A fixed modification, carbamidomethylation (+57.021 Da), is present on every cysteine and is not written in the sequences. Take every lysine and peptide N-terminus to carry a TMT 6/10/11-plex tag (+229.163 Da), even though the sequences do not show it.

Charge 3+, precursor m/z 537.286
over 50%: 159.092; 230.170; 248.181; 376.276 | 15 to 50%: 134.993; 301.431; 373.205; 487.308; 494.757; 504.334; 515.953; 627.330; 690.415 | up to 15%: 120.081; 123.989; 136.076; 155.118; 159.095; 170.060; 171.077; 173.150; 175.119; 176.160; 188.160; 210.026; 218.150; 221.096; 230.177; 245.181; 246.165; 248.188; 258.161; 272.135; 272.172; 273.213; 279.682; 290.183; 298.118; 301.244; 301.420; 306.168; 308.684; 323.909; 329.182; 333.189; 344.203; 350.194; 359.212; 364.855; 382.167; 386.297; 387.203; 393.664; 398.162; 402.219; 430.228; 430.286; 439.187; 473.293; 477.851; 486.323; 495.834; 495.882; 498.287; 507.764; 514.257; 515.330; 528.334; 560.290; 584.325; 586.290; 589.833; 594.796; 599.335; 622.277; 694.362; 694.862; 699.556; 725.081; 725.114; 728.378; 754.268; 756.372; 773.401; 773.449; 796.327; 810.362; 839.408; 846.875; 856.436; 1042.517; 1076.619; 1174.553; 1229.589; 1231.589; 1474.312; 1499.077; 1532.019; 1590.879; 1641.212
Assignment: EREEM[Oxidation]WQK, almost certain, 99%
Elemental formula: C64[13C]8H114N16[15N]2O21S
Organism: Mus musculus
Order taken from the database: none
Fragment annotation: Imm-W at 159.09; tag ion at 230.17; b2^2 at 258.16; b1 at 359.21; y1 at 376.28; b4^2 at 387.20; y2-H2O at 486.32; y2-NH3 at 487.31; b2-NH3 at 498.29; y2 at 504.33; precursor-CH4SO^3 at 515.95; b3-NH3 at 627.33; y3 at 690.42; b4-NH3 at 756.37; b4 at 773.40; y4-CH4SO at 773.45; b5-CH4SO at 856.44; b6-CH4SO at 1042.52

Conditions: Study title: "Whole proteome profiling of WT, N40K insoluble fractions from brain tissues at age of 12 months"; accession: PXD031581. Sample organism: Mus musculus. The sample: run type: fraction series; material: hippocampus; time: 12 months of age; extract: RIPA-insoluble fraction (8 M urea, 2% SDS); tmt mix: wild type and N40K transgenic; fraction: 34. Proteins were subjected to digestion with trypsin. These are HCD spectra acquired on Q Exactive HF.